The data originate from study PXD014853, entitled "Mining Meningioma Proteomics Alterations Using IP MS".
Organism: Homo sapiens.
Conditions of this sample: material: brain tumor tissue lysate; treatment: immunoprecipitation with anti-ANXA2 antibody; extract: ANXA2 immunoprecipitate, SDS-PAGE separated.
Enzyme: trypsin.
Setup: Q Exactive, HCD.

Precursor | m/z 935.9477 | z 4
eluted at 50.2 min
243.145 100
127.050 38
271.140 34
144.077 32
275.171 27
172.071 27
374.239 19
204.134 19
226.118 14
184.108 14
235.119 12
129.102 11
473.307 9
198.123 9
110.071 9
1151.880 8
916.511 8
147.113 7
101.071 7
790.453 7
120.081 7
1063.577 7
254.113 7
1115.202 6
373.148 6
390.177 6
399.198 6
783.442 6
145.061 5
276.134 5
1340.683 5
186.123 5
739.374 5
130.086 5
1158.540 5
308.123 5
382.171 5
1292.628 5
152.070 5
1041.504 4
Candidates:
  [Carbamidomethyl]-NVQFNYPHTSVTDVTQNNFHNYFGGSEIVVAGK - low, 40%
  other - low, 60%
Measured neutral mass: 3739.762 Da
Peak annotations:
101.071 → imm(Q)
110.071 → imm(H)
120.081 → imm(F)
127.050 → internal GS-H2O
129.102 → y1-H2O
130.086 → y1-NH3
144.077 → a1
145.061 → internal GS
147.113 → y1
172.071 → b1
186.123 → y2-H2O
204.134 → y2
235.119 → internal PH
243.145 → a2
254.113 → b2-NH3
271.140 → b2
275.171 → y3
276.134 → internal QF
374.239 → y4
382.171 → b3-NH3
390.177 → internal QFN
399.198 → b3
473.307 → y5
739.374 → y14²⁺
916.511 → y10
1041.504 → y19²⁺
1063.577 → y11
1158.540 → b9
1340.683 → y13